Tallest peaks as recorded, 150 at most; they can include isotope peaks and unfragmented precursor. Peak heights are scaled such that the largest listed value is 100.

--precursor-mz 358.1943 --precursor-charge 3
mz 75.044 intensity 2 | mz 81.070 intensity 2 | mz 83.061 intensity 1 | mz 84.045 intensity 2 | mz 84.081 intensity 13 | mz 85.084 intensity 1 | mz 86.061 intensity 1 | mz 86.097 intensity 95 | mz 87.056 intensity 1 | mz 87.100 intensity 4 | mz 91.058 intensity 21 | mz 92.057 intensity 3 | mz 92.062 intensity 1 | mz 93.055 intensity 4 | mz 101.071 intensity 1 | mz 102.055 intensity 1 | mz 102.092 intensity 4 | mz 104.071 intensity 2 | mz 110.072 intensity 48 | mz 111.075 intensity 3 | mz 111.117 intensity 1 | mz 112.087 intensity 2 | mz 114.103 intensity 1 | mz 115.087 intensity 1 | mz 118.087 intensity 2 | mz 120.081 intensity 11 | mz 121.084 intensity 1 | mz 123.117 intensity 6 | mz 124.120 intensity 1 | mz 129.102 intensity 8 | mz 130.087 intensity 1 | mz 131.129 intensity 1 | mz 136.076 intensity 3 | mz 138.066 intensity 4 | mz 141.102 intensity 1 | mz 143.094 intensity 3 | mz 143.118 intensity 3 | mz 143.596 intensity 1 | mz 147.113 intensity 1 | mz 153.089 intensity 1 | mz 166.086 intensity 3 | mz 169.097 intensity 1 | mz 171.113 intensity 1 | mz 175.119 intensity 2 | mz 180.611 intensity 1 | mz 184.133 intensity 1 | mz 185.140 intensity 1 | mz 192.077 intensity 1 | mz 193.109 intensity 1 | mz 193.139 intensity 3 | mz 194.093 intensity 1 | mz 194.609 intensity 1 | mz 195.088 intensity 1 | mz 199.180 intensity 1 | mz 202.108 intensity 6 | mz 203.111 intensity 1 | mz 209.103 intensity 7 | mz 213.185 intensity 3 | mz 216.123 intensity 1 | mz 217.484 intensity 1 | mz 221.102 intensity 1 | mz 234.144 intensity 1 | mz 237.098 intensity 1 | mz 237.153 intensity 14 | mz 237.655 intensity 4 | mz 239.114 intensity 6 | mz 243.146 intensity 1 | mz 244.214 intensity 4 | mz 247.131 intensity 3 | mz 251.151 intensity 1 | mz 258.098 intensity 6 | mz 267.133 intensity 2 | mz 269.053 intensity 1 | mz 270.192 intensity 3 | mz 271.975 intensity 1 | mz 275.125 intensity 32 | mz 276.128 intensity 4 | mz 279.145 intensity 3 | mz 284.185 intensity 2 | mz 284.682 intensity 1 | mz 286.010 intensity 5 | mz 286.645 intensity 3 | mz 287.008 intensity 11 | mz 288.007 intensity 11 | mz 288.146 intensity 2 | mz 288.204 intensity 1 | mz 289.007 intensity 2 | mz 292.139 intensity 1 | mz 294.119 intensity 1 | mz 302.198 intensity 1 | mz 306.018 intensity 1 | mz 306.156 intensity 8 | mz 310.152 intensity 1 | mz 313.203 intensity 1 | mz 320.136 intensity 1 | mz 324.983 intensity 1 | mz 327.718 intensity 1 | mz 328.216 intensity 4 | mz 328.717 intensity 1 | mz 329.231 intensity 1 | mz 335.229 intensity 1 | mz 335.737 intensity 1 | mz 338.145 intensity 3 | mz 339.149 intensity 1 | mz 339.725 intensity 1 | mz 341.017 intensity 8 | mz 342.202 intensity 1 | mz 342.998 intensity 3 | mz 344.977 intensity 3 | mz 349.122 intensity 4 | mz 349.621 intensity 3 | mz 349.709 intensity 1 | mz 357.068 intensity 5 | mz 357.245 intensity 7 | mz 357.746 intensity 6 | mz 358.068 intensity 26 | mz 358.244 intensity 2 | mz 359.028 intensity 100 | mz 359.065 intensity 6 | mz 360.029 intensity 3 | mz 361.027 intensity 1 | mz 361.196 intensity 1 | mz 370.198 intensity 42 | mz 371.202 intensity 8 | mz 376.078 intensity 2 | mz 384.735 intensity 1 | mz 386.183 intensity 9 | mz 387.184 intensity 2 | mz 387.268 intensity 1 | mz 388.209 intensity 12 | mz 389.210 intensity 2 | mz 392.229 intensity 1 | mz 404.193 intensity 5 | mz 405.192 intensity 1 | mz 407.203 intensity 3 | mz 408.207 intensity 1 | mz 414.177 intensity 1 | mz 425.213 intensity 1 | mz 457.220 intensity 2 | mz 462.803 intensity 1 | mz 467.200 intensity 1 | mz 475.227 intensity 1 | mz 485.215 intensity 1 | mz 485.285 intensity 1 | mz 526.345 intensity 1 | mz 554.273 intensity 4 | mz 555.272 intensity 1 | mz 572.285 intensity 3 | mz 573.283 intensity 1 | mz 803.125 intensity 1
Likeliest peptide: HHLIPAHTF (high)
Mass error: -0.3 ppm
Intensity explained: 45%
Cleavages seen: 7 of 8
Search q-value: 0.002
Source protein: Endonuclease/exonuclease/phosphatase family domain-containing protein 1 (EEPD1, Q7L9B9)
Position in protein: 467-475
Order not shown by the fragments: none
Fragment annotation: Imm-L/I at 86.097; Imm-L/I M+1 at 87.100; Imm-H at 110.072; Imm-H M+1 at 111.075; Imm-F at 120.081; Imm-F M+1 at 121.084; b2²⁺ at 138.066; int PA-CO at 141.102; y1 at 166.086; int PA at 169.097; b3²⁺ at 194.609; int AH at 209.103; int HT-H2O at 221.102; int HT at 239.114; a2 at 247.131; b4²⁺ at 251.151; y2 at 267.133; b2 at 275.125; b2 M+1 at 276.128; y5²⁺ at 286.645; int AHT-H2O at 292.139; int PAH at 306.156; int AHT at 310.152; b3-H2O at 370.198; b3-H2O M+1 at 371.202; y3-H2O at 386.183; y3-H2O M+1 at 387.184; b3 at 388.209; b3 M+1 at 389.210; y3 at 404.193; y3 M+1 at 405.192; int PAHT at 407.203; int PAHT M+1 at 408.207; y4-H2O at 457.220; y4 at 475.227; y5-H2O at 554.273; y5-H2O M+1 at 555.272; y5 at 572.285; y5 M+1 at 573.283

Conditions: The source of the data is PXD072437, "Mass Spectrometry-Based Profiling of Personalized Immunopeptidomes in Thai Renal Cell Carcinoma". Sample from Homo sapiens. Immunopeptidomes of renal cell carcinoma tumours from 13 patients were profiled to find tumour-specific HLA class I ligands and neoantigens. Patient exome sequencing gave personalised protein databases. Peptides were identified by database search and de novo sequencing, and each tumour's peptides were fractionated and run as a fraction series. The sample: material: kidney tumour tissue; clinical group: renal cell carcinoma; extract: HLA class I immunopeptides (W6/32 immunoprecipitation); fraction: 2. The peptides were analyzed without enzymatic digestion. Measured on Q Exactive HF.